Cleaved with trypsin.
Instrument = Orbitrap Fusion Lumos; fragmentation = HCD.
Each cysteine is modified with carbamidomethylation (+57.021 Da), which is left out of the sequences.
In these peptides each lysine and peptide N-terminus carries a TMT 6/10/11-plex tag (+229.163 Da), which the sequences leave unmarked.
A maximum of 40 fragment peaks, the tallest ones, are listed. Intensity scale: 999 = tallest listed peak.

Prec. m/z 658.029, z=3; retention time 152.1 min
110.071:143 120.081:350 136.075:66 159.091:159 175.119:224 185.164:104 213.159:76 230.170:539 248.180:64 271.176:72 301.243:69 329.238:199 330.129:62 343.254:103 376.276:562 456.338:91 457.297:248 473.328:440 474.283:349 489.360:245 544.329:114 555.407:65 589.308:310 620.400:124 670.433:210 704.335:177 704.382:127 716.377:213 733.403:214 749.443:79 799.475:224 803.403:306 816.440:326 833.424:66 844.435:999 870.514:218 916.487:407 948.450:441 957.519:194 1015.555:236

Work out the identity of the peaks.
159.091  imm(W)
175.119  y1+
185.164  int. IV-CO
213.159  int. IV
230.170  tag ion
271.176  y2-NH3+
301.243  a1+
329.238  b1+
330.129  int. VDD
457.297  b2+
474.283  y3+
544.329  b3+
589.308  y4+
704.335  y5+
716.377  b5+
803.403  y6+
816.440  a6+
844.435  b6+
916.487  y7+
957.519  b7+
1015.555  y8+

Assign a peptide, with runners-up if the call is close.
VQSDGQIVLVDDWIR
ID confidence: 99%

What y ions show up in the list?
y1, y3, y4, y5, y6, y7 and y8.

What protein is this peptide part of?
ATP-dependent RNA helicase A (DHX9, A0A8D1SV51), residues 1071 to 1085; number of other genes with the same peptide: 2.